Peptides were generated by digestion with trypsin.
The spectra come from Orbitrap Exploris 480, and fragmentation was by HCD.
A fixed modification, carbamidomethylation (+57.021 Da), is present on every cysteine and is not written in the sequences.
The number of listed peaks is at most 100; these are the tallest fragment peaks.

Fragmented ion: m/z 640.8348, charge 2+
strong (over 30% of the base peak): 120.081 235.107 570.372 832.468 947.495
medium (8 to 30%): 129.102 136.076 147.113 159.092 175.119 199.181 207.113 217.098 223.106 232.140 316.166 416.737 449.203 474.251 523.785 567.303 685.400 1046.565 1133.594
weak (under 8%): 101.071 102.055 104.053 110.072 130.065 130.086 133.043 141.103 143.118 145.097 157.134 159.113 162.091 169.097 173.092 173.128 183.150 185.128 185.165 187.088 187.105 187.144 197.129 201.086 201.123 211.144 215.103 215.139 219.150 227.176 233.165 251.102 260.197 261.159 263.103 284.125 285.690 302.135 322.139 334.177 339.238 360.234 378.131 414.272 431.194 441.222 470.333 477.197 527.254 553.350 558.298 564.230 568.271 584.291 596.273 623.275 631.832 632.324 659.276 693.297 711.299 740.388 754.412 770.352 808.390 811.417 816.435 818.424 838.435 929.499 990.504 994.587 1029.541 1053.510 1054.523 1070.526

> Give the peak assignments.
y1 +R = 175.119, y2 +G = 232.140, y3 +K = 360.234, y5 +PL = 570.372, y5^2+ = 285.690, y6 +D = 685.400, y7 +F = 832.468, y7^2+ = 416.737, y8 +D = 947.495, y8^2+ = 474.251, y9 +V = 1046.565, y9^2+ = 523.785, y10 +S = 1133.594, y10^2+ = 567.303, b2 +FS = 235.107, b3 +V = 334.177, b4 +D = 449.203, b5 +F = 596.273, b6 +D = 711.299, y5-17 = 553.350, y9-17 = 1029.541, y10-18^2+ = 558.298, b2-18 = 217.098, b3-18 = 316.166, b4-18 = 431.194, a2 = 207.113, precursor-18^2+ = 631.832, precursor-17^2+ = 632.324, internal PL-28 = 183.150, internal PL = 211.144, internal VD = 215.103, internal DF = 263.103, internal SVD-18 = 284.125, internal SVD = 302.135, internal PLK = 339.238, internal DFD = 378.131, internal VDFD = 477.197, imm. F = 120.081

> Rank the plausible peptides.
FSVDFDPLKGR
P(correct): 99%

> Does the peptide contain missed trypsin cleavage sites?
The number of missed sites is 1: after K9.

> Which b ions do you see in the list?
b2, b3, b4, b5 and b6.